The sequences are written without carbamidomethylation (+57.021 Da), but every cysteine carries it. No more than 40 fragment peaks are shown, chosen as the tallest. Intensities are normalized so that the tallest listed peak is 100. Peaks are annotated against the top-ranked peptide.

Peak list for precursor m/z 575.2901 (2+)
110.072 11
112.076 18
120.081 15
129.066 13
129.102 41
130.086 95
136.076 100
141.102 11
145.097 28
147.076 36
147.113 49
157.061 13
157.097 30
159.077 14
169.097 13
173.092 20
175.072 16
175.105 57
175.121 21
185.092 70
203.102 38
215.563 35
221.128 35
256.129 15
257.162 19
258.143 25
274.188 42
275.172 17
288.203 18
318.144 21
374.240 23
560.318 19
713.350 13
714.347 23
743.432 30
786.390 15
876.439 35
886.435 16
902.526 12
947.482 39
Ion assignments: 147.113 y1 | 275.172 y2 | 374.240 y3 | 560.318 y4 | 876.439 y7 | 947.482 y8 | 203.102 b2 | 129.102 y1-H2O | 130.086 y1-NH3 | 257.162 y2-H2O | 258.143 y2-NH3 | 185.092 b2-H2O | 256.129 b3-H2O | 175.105 a2 | 129.066 AG internal | 145.097 TA-CO internal | 173.092 TA internal
Likeliest peptide: TTAGMQWVQK
Estimated probability: 99%
Modified residues: none | Formula: C50H80N14O15S | Monoisotopic mass: 1148.5648 Da | Bond coverage: 6 of 9 | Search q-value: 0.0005 | Neutral mass: 1148.566 Da | Residues the ladder does not order: G4-Q6

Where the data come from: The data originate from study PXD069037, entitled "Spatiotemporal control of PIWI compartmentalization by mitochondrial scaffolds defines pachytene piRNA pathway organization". Sample: Mus musculus. Sample conditions: material: testis; genotype: wild type; time: adult; extract: immunoprecipitate. Cleavage enzyme: trypsin. Source instrument: Q Exactive. Fragment m/z values are singly charged equivalents where a charge could be assigned, and as recorded otherwise.